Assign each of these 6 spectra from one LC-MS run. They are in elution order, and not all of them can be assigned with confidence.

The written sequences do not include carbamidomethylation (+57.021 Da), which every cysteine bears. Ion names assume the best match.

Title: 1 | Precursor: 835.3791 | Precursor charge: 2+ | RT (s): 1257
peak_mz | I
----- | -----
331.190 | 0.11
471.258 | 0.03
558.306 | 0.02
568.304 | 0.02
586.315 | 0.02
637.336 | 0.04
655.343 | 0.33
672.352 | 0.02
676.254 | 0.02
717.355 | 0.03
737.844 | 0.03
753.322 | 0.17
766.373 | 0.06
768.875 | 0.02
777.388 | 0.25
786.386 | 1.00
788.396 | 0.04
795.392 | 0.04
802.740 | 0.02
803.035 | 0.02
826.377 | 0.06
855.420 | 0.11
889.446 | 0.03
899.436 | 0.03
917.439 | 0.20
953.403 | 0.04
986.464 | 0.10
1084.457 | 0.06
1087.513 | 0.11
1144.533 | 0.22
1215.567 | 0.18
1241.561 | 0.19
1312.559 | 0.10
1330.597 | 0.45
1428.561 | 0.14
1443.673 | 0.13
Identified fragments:
753.322 y7+
953.403 y9+
1084.457 y10+
1428.561 y14+
586.315 b6+
717.355 b7+
788.396 b8+
917.439 b9+
471.258 y5-H3PO4+
655.343 y7-H3PO4+
855.420 y9-H3PO4+
986.464 y10-H3PO4+
1087.513 y11-H3PO4+
1144.533 y12-H3PO4+
1215.567 y13-H3PO4+
1330.597 y14-H3PO4+
1443.673 y15-H3PO4+
568.304 b6-H2O+
899.436 b9-H2O+
1241.561 b13-H3PO4+
889.446 a9+
786.386 precursor-H3PO4++
826.377 precursor-H2O++
Candidate sequences:
- KIDAGTMAEPSAS[Phospho]PSK 0.80
- KIDAGTMAEPS[Phospho]ASPSK 0.10

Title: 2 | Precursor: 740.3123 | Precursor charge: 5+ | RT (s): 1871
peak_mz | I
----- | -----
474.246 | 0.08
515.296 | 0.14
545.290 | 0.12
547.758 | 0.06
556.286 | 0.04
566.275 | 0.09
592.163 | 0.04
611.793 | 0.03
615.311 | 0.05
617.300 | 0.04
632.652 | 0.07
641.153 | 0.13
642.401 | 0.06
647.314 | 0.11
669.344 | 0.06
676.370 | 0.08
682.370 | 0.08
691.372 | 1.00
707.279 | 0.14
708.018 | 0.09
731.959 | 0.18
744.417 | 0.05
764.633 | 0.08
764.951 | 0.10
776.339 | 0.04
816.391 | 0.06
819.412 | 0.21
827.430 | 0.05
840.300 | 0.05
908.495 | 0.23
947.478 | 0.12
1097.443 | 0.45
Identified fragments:
515.296 y4+
816.391 y7+
764.633 y20+++
566.275 b5+
819.412 b8+
947.478 b9+
474.246 b9++
547.758 b10++
611.793 b11++
647.314 b12++
1097.443 y20-H3PO4++
Candidate sequences:
- M[Oxidation]LPHAPGVQM[Oxidation]QAIPEDAVHEDS[Phospho]GDEDGEDPDKR 0.90

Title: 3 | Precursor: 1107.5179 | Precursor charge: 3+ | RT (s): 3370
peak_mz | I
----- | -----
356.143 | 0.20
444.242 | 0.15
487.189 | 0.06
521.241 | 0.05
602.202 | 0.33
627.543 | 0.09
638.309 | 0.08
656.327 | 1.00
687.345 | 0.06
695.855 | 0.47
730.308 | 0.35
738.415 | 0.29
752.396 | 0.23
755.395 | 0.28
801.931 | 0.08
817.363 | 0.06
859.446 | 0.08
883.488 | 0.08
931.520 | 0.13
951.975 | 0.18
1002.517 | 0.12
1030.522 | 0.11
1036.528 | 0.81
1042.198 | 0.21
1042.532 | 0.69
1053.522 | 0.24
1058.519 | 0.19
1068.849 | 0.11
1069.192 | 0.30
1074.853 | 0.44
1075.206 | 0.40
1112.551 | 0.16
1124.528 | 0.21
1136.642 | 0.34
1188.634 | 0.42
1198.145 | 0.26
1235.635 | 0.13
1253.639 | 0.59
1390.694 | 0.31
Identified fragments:
444.242 y4+
656.327 y6+
755.395 y7+
883.488 y8+
356.143 b3+
487.189 b4+
602.202 b5+
730.308 b6+
1053.522 b9+
1253.639 b11+
1390.694 b12+
695.855 b12++
752.396 b13++
801.931 b14++
859.446 b15++
638.309 y6-H2O+
1136.642 y11-H3PO4+
1235.635 b11-H2O+
687.345 b12-NH3++
951.975 b17-NH3++
1074.853 precursor-H3PO4+++
Candidate sequences:
- PEEMDKPLISLHLVDSDS[Phospho]S[Phospho]LAKVPDEAPK 0.45
- PEEMDKPLISLHLVDS[Phospho]DSS[Phospho]LAKVPDEAPK 0.25
- PEEMDKPLISLHLVDS[Phospho]DS[Phospho]SLAKVPDEAPK 0.25

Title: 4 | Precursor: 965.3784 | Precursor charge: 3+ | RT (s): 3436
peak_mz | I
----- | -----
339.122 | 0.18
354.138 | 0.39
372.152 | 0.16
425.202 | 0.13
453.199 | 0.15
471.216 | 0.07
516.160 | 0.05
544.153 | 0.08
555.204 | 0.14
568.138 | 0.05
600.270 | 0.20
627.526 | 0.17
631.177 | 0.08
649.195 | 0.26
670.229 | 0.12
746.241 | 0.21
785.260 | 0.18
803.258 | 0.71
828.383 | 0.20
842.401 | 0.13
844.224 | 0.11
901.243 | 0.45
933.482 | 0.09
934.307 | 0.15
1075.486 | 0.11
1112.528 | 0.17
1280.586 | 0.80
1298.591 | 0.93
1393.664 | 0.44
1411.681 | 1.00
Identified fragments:
844.224 y7+
901.243 y8+
372.152 b3+
471.216 b4+
1112.528 b9+
1298.591 b11+
1411.681 b12+
649.195 y6-H3PO4+
746.241 y7-H3PO4+
803.258 y8-H3PO4+
934.307 y9-H3PO4+
354.138 b3-H2O+
1280.586 b11-H2O+
1393.664 b12-H2O+
Candidate sequences:
- ENQVVELHYDAICQYMGPS[Phospho]DTDDD 0.60
- ENQVVELHYDAICQYMGPSDT[Phospho]DDD 0.30

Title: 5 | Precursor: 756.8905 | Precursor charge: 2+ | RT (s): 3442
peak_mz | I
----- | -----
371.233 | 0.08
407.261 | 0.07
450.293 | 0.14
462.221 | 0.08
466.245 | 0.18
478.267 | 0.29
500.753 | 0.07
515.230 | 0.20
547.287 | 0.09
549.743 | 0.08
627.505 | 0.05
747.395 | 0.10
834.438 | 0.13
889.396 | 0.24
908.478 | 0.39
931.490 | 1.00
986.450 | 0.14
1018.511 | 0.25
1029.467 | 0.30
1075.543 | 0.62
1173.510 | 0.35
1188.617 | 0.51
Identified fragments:
478.267 y4+
1029.467 y9+
515.230 y9++
1173.510 y11+
547.287 y5-H3PO4+
747.395 y7-H3PO4+
834.438 y8-H3PO4+
931.490 y9-H3PO4+
466.245 y9-H3PO4++
1018.511 y10-H3PO4+
549.743 y10-H2O++
1075.543 y11-H3PO4+
1188.617 y12-H3PO4+
Candidate sequences:
- LLLGSPSSLS[Phospho]PFSK 0.85
- LLLGSPSS[Phospho]LSPFSK 0.10

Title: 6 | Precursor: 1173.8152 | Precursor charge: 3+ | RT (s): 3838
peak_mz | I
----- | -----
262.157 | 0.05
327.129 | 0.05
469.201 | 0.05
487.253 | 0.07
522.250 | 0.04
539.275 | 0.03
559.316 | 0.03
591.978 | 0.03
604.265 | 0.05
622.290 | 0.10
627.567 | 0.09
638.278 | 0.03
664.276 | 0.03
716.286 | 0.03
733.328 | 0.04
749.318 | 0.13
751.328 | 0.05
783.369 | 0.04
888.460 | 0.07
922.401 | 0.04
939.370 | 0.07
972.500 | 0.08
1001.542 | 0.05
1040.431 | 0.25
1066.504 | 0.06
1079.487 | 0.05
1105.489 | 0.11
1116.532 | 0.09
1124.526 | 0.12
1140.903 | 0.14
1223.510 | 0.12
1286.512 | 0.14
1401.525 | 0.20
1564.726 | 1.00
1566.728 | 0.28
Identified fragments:
622.290 y5+
939.370 y8+
1040.431 y9+
1286.512 y11+
1401.525 y12+
888.460 b8+
1001.542 b9+
Candidate sequences:
- KQGFQGELLDGAQDYMS[Phospho]GLDDMTDSDSCLSR 0.40
- KQGFQGELLDGAQDY[Phospho]MSGLDDMTDSDSCLSR 0.20

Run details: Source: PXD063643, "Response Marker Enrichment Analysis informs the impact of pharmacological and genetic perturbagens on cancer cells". Species of origin: Homo sapiens. Conditions of this sample: strain: P31/FUJ; material: acute myeloid leukaemia cell line cells; health: acute myeloid leukaemia; treatment: cytarabine; dose: 2 µM; time: 2 h; extract: phosphopeptide enrichment (TiO2). Digested with trypsin. Acquisition instrument: Q Exactive.